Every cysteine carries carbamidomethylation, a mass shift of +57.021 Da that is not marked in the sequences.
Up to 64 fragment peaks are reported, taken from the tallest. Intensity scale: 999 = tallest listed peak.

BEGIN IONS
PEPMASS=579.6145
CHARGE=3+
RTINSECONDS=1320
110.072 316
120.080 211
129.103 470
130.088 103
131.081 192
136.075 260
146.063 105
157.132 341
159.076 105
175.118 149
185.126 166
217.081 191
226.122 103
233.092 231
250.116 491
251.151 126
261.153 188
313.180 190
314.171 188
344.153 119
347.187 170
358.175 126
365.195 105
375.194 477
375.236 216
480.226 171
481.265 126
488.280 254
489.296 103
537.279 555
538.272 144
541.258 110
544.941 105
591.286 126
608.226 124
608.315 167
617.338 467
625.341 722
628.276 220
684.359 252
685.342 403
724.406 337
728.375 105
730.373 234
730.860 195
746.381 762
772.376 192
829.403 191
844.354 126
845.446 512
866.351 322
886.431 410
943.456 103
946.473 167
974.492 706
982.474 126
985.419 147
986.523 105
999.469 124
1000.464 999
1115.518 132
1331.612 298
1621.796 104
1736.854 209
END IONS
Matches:
1. NYKSEEDFVHINNK - high, 99%
Chemical formula: C76H113N21O26
Calculated mass: 1735.8166 Da
Backbone bonds with an ion: 9 of 13
Neutral mass: 1735.822 Da
Order not fixed by the main ion series: N1-Y2, S4-E6, N13-K14
Identified fragments:
261.153 → y2
131.081 → y2++
375.194 → y3
488.280 → y4
625.341 → y5
313.180 → y5++
724.406 → y6
986.523 → y8
1331.612 → y11
730.373 → y12++
866.351 → b7
129.103 → y1-H2O
130.088 → y1-NH3
358.175 → y3-NH3
608.315 → y5-NH3
250.116 → a2
365.195 → int(HIN)
110.072 → imm. H
120.080 → imm. F
136.075 → imm. Y

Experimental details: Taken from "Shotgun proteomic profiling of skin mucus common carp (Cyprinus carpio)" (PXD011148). The sample analysed here came from Cyprinus carpio. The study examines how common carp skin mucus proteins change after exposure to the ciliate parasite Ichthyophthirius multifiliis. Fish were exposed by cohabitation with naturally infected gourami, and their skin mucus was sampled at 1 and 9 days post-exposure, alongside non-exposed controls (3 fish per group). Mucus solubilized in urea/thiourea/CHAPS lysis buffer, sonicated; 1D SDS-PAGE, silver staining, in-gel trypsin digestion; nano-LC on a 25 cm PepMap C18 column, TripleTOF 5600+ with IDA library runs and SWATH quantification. Experimental condition: material: skin mucus; treatment: Ichthyophthirius multifiliis exposure by cohabitation; time: 1 day post-exposure; group: exposed 1 day. The proteins underwent trypsin digestion. The measurements were made on TripleTOF 5600.